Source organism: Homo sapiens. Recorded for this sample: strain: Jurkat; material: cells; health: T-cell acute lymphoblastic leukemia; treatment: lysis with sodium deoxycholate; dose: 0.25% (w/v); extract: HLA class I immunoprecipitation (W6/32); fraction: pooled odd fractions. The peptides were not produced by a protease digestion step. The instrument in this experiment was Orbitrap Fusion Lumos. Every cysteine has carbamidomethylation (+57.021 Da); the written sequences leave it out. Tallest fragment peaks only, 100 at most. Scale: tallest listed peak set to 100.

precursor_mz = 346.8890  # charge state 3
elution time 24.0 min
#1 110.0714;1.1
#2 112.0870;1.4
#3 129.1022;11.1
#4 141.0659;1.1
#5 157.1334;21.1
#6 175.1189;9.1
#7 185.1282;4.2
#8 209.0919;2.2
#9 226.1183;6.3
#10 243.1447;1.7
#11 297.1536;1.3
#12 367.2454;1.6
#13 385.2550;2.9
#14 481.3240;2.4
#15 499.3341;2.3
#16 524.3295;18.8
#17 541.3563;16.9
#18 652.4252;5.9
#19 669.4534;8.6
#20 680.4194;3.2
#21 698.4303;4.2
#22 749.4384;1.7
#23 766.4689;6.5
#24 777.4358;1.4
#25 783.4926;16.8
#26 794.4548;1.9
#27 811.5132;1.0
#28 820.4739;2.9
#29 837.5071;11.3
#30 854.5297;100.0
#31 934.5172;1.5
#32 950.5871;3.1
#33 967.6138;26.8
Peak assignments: y1 = 175.1189 | y4 = 541.3563 | y5 = 669.4534 | y6 = 783.4926 | y7 = 854.5297 | y8 = 967.6138 | b2 = 185.1282 | y4-NH3 = 524.3295 | y5-NH3 = 652.4252 | y6-NH3 = 766.4689 | y7-NH3 = 837.5071 | y8-NH3 = 950.5871 | a2 = 157.1334 | internal-NK = 243.1447 | internal-PLR = 367.2454 | imm. R-NH3 = 112.0870
Potential peptides:
  ALANKPLRR | firm
Chemical formula: C45H83N17O11 | Error: -0.6 ppm | Backbone bonds with an ion: 6 of 8 | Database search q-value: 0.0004 | Protein: Lysine-specific demethylase 2B (KDM2B, Q8NHM5) | Residues: 880-888 | Protein's organism: Homo sapiens | Observed mass: 1037.645 Da | Order not shown by the fragments: P6-R8